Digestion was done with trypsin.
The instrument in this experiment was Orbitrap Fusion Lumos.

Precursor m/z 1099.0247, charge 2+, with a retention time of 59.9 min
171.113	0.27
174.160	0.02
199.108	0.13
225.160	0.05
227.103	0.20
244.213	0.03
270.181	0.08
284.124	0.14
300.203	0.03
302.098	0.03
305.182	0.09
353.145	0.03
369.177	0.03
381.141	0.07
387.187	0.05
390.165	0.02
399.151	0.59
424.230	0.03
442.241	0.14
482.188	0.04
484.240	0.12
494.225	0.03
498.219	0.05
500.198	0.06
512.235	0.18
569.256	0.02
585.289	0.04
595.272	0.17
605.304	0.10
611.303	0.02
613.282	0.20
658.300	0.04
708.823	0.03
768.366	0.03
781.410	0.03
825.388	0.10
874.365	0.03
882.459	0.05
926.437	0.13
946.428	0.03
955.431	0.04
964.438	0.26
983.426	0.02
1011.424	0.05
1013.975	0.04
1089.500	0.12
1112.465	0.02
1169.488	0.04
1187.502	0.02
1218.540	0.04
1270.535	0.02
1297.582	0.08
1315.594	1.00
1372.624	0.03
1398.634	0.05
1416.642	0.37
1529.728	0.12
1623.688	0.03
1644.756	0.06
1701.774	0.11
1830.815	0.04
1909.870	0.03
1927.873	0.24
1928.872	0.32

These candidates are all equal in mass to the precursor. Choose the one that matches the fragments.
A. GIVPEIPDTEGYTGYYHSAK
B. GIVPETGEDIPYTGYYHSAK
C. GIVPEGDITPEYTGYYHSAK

Answer: C

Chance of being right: 99%
Labelled peaks: 305.182 -> y3 +SAK | 442.241 -> y4 +H | 605.304 -> y5 +Y | 768.366 -> y6 +Y | 825.388 -> y7 +G | 926.437 -> y8 +T | 1089.500 -> y9 +Y | 1218.540 -> y10 +E | 1315.594 -> y11 +P | 658.300 -> y11(2+) | 1416.642 -> y12 +T | 708.823 -> y12(2+) | 1529.728 -> y13 +I | 1644.756 -> y14 +D | 1701.774 -> y15 +G | 1830.815 -> y16 +E | 1927.873 -> y17 +P | 964.438 -> y17(2+) | 1013.975 -> y18(2+) +V | 171.113 -> b2 +GI | 270.181 -> b3 +V | 781.410 -> b8 | 882.459 -> b9 +T | 424.230 -> y4-18 | 1297.582 -> y11-18 | 1398.634 -> y12-18 | 1909.870 -> y17-18 | 955.431 -> y17-18(2+) | 199.108 -> internal-TP | 227.103 -> internal-PE | 284.124 -> internal-PEG | 302.098 -> internal-EGD | 387.187 -> internal-GDIT | 390.165 -> internal-PEY | 399.151 -> internal-PEGD | 512.235 -> internal-PEGDI | 613.282 -> internal-PEGDIT | 1928.872 -> y17 isotope